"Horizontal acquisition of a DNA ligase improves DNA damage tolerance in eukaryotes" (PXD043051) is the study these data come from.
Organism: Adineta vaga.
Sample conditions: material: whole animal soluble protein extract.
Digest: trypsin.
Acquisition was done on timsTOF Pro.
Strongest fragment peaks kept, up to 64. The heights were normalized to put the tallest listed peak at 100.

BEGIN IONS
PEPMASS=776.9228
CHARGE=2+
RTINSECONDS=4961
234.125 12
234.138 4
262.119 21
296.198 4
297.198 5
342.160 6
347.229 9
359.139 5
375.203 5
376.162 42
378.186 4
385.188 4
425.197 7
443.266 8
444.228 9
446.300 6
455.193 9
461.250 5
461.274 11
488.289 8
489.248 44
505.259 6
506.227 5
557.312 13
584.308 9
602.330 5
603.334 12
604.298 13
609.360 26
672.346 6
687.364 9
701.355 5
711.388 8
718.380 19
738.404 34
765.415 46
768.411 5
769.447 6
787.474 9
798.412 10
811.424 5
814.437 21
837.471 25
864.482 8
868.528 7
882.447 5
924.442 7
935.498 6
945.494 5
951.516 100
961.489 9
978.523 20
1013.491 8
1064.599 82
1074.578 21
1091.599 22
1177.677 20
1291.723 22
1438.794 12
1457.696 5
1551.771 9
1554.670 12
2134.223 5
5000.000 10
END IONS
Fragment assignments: 347.229 = y3 +LSK, 446.300 = y4 +V, 609.360 = y5 +Y, 738.404 = y6 +E, 837.471 = y7 +V, 951.516 = y8 +N, 1064.599 = y9 +I, 1177.677 = y10 +L, 1291.723 = y11 +N, 1438.794 = y12 +F, 262.119 = b2 +NF, 376.162 = b3 +N, 489.248 = b4 +L, 602.330 = b5 +I, 711.388 = y12-NH3(2+), 359.139 = b3-NH3, 798.412 = b7-NH3, 234.125 = a2, 461.250 = a4, 768.411 = precursor-NH3(2+), 375.203 = internal FNL, 488.289 = internal FNLI, 506.227 = internal NVEY
Peptide candidates:
- NFNLINVEYVLSK (confidence 99%)
Calculated mass: 1551.8297 Da
Mass error: +0.9 ppm
Matched intensity: 56%
Neutral mass: 1551.831 Da
Order taken from the database: L11-K13